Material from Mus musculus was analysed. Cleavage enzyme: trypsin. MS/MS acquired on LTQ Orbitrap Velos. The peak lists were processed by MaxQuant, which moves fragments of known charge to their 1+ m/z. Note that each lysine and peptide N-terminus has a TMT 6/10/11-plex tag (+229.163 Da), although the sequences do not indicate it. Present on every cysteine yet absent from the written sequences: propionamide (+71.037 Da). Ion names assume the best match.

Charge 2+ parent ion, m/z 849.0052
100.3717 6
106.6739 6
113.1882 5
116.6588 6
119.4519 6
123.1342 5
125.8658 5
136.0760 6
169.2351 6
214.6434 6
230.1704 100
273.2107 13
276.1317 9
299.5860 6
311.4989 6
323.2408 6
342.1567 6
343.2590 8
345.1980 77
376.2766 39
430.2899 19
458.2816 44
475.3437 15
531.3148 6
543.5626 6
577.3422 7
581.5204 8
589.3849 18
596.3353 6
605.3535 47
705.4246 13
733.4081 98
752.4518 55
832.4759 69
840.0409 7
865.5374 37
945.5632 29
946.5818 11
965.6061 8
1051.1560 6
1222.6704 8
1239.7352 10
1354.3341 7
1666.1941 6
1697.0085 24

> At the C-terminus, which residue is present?
Residue: lysine (K).

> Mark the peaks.
y1	376.2766
y2	475.3437
y3	589.3849
y4	752.4518
y5	865.5374
y8	1239.7352
b1	345.1980
b2	458.2816
b3	605.3535
b4	733.4081
b5	832.4759
b6	945.5632
b8	1222.6704
a2	430.2899
parent	1697.0085
immonium Y	136.0760
cleaved tag	230.1704

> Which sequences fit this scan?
{"DLFQVIYNVK": "99%"}

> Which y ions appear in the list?
y1, y2, y3, y4, y5 and y8.

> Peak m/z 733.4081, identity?
What appears at m/z 733.4081 is b4, namely the first 4 residues (DLFQ), charge 1+.

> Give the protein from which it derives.
Disabled homolog 2 (Dab2, P98078), residues 164 to 173.

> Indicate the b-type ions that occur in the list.
b1, b2, b3, b4, b5, b6 and b8.